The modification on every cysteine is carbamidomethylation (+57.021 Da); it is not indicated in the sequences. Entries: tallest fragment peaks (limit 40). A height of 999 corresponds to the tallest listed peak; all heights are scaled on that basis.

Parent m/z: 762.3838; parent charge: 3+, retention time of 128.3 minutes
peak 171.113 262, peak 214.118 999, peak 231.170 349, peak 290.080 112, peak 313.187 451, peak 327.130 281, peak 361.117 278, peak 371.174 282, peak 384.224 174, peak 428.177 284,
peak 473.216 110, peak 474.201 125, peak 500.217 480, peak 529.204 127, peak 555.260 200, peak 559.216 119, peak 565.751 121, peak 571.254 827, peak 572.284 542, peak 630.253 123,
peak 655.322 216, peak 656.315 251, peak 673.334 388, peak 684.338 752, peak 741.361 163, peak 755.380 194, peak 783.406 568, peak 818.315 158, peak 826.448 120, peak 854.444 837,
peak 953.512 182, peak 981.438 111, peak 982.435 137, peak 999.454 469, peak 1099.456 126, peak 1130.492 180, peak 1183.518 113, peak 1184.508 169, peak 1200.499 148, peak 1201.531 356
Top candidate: VNVAGMTPDNMAPLCEAIVAVL
Estimated probability: 90%
Modifications: only the fixed ones | Elemental formula: C98H165N25O31S3 | Calculated mass: 2284.1265 Da | Intensity explained: 73% | Cleavages seen: 9 of 21 | Protein: Aspartate aminotransferase (aspC, P00509) | Organism: Escherichia coli
Matched peaks:
- internal VA, 171.113
- b2, 214.118
- y2, 231.170
- internal CE, 290.080
- b3, 313.187
- internal PDN, 327.130
- internal DNM, 361.117
- internal PLC, 371.174
- b4, 384.224
- internal TPDN, 428.177
- internal LCEA, 474.201
- internal PLCE, 500.217
- internal PDNMA, 529.204
- b6-NH3, 555.260
- internal PLCEA, 571.254
- b6, 572.284
- b7-H2O, 655.322
- b7, 673.334
- internal PLCEAI, 684.338
- b10-H2O, 981.438
- b10-NH3, 982.435
- b10, 999.454
- b11, 1130.492
- b12-H2O, 1183.518
- b12-NH3, 1184.508
- b12, 1201.531

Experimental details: Organisms in this study: Escherichia coli and Bacillus subtilis subsp. subtilis 6051-HGW. Conditions of this sample: strain: K12; material: cells; medium: M9 minimal medium with glucose; treatment: glucose-2-13C labeling; dose: 0% 13C2 glucose (natural abundance). Digestion was done with trypsin. Instrument: Q Exactive Plus (fragmentation by HCD).